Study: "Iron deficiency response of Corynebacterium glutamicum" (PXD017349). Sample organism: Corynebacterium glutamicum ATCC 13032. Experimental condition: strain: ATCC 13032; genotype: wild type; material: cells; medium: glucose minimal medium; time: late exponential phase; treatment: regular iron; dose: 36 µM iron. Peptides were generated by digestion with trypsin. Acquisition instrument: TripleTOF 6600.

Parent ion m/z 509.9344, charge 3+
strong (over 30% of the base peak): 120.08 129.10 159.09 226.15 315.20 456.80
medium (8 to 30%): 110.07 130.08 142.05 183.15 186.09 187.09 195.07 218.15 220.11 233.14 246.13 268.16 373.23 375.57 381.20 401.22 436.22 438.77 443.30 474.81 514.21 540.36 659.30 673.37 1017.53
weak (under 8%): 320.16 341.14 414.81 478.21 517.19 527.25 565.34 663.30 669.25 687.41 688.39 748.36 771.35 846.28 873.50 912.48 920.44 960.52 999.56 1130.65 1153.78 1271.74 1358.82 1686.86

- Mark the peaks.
  y2 +AK (218.15) | y3 +P (315.20) | y4 +K (443.30) | y5 +P (540.36) | y6 +F (687.41) | y7 +W (873.50) | y8 +S (960.52) | y10 +IG (1130.65) | y1-H2O (129.10) | y9-H2O (999.56) | GSWF internal (478.21) | Imm-F (120.08)

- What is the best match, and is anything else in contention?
  DANPIGSWFPKPAK [0.99]

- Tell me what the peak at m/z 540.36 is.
  The ion y5 gives the peak at m/z 540.36; it corresponds to the last 5 residues (PKPAK), charge 1+.

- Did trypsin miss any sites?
  Missed sites: 0.

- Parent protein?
  1-acyl-sn-glycerol-3-phosphate acyltransferase (Cgl2184, H7C6C4), residues 159 to 172.